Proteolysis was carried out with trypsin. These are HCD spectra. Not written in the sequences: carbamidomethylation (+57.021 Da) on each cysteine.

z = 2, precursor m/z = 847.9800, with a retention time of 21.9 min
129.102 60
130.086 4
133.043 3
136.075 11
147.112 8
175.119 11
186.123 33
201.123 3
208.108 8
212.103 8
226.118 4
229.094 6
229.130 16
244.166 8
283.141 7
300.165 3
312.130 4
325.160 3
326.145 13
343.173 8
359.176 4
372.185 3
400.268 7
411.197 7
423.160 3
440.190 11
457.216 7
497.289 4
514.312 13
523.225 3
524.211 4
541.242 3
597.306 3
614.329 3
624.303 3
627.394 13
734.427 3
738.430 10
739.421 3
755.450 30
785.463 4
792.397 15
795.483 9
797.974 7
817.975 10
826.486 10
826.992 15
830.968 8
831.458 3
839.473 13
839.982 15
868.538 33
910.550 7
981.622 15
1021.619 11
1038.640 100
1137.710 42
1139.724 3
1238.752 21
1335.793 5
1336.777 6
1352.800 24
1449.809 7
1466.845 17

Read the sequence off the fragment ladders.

The precursor, m/z 847.9800 with charge state 2+, has neutral mass 1693.945 Da.

We read the y series from the C-terminus, starting from water plus a proton (19.018):
y1 147.112: +128.094 = K
y2 244.166: +97.054 = P
y3 400.268: +156.102 = R
y4 514.312: +114.044 = N
y5 627.394: +113.082 = L/I
y6 755.450: +128.056 = Q
y7 868.538: +113.088 = L/I
y8 981.622: +113.084 = L/I
y9 1038.640: +57.018 = G
y10 1137.710: +99.070 = V
y11 1238.752: +101.042 = T
y12 1352.800: +114.048 = N
y13 1466.845: +114.045 = N
From the final y ion to the whole peptide (MH+): 228.11 = a gap that may be D + L/I, or E + V, or M + P (this step gives no order)

b ladder, read from the N-terminal end, beginning with a proton (1.007):
b2 229.130: +228.123 = a gap that may be D + L/I, or E + V (this step gives no order)
b3 343.173: +114.043 = N
b4 457.216: +114.043 = N

The steps fix <gap 228.123>NNTVGLLQLNRPK, where a mass stands for residues that they leave open. I and L are not distinguished.

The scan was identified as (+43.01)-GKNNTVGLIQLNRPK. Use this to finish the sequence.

228.123: (+43.01)-GK, 228.122 by calculation
Its calculated mass is 1693.959 Da, and the precursor gives 1693.945.

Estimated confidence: 90%
Fragment matches:
y1-H2O 129.102
y1-NH3 130.086
y1 147.112
int(TV) 201.123
b2-NH3 212.103
int(NN) 229.094
b2 229.130
y2 244.166
b3-H2O 325.160
b3-NH3 326.145
b3 343.173
int(NTVG) 372.185
y3 400.268
b4-NH3 440.190
b4 457.216
y4-NH3 497.289
y4 514.312
b5-NH3 541.242
y5 627.394
y6-NH3 738.430
y6 755.450
y14++ 797.974
parent-NH3++ 839.473
parent-NH3++ isotope 839.982
y7 868.538
y8 981.622
y9-NH3 1021.619
y9 1038.640
y10 1137.710
y11 1238.752
y12 1352.800
y13-NH3 1449.809
y13 1466.845